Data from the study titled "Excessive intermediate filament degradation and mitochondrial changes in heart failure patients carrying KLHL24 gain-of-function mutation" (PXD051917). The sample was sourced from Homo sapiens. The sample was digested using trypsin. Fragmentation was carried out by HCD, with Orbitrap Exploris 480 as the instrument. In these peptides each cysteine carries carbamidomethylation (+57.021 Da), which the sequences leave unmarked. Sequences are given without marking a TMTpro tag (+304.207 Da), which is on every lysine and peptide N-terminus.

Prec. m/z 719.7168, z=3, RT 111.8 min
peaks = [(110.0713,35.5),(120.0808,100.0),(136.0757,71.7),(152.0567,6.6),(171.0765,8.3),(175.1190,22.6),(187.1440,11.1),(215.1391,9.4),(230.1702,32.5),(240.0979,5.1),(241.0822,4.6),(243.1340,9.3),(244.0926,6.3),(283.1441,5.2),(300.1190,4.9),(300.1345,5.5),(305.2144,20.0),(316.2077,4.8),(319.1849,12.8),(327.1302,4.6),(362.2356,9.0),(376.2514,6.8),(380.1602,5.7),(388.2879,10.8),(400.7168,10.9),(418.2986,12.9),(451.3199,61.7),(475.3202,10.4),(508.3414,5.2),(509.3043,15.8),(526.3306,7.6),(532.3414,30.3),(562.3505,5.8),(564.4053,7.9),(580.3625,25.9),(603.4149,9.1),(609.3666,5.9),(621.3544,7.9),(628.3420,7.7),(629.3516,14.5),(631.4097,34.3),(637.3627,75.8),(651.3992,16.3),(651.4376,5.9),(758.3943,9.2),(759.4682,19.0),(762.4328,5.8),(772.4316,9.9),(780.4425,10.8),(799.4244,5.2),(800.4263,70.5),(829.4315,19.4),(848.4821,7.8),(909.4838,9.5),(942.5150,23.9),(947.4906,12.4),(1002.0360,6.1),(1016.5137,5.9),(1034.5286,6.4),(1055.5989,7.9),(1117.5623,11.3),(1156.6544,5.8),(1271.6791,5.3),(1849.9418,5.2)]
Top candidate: GFQYFSTLEEAEK (99%)
Modified residues: only the fixed ones
Chemical formula: C87[13C]14H151N17[15N]4O30
Share of listed intensity explained: 56%
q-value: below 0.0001
Assignments: 120.0808 immonium F, 136.0757 immonium Y, 187.1440 internal TL-CO, 215.1391 internal TL, 243.1340 internal LE, 305.2144 whole tag, 362.2356 b(1)+, 451.3199 y(1)+, 509.3043 b(2)+, 562.3505 y(2)-H2O+, 580.3625 y(2)+, 609.3666 a(3)+, 637.3627 b(3)+, 651.3992 y(3)+, 762.4328 y(4)-H2O+, 772.4316 a(4)+, 780.4425 y(4)+, 800.4263 b(4)+, 909.4838 y(5)+, 947.4906 b(5)+, 1016.5137 b(6)-H2O+, 1034.5286 b(6)+, 1117.5623 b(7)-H2O+
Likely also present: IGGVQQDTILAEGLHFR, charge 3, m/z 720.07; its peaks: 175.1190 y(1)+, 475.3202 b(2)+, 532.3414 b(3)+, 629.3516 y(5)+, 631.4097 b(4)+, 758.3943 y(6)+, 759.4682 b(5)+, 829.4315 y(7)+, 942.5150 y(8)+, 1055.5989 y(9)+, 1156.6544 y(10)+, 1271.6791 y(11)+